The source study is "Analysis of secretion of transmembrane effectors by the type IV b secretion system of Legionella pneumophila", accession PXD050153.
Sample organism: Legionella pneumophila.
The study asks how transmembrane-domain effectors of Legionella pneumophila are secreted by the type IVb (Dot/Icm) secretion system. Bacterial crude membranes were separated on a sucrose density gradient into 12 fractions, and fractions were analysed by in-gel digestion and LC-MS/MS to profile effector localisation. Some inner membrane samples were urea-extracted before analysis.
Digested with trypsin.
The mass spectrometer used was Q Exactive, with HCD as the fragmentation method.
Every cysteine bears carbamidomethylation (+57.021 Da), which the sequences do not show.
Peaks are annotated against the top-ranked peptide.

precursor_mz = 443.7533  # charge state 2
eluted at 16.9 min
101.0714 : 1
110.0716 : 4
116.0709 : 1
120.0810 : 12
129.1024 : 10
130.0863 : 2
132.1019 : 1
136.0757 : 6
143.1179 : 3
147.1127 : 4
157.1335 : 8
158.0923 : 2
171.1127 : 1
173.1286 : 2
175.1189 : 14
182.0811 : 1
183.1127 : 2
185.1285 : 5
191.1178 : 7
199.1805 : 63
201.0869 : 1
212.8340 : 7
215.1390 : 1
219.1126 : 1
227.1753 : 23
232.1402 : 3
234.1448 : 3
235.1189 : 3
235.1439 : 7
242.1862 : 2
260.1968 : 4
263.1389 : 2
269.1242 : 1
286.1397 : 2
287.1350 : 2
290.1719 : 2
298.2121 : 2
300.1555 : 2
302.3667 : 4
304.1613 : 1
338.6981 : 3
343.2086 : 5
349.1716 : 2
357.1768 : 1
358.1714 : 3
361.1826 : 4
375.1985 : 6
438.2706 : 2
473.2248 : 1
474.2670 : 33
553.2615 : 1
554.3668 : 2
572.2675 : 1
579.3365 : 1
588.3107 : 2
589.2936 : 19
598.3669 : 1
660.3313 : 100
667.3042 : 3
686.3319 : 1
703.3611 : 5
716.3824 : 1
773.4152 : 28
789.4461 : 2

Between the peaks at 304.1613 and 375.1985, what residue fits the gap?
gap=71.0372; residue=alanine (A); residue mass=71.0371

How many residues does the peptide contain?
8 amino acid residues.

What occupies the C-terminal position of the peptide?
R, that is, arginine.

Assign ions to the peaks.
143.1179 → VA-CO internal
157.1335 → LA-CO internal
158.0923 → y(1)-NH3
171.1127 → VA internal
175.1189 → y(1)
185.1285 → LA internal
199.1805 → a(2)
201.0869 → AE internal
227.1753 → b(2)
286.1397 → ADV internal
287.1350 → y(2)-NH3
298.2121 → b(3)
300.1555 → LAD internal
304.1613 → y(2)
357.1768 → ADVA internal
358.1714 → y(3)-NH3
375.1985 → y(3)
474.2670 → y(4)
572.2675 → y(5)-NH3
589.2936 → y(5)
660.3313 → y(6)
773.4152 → y(7)

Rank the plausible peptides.
ILADVAER (confident)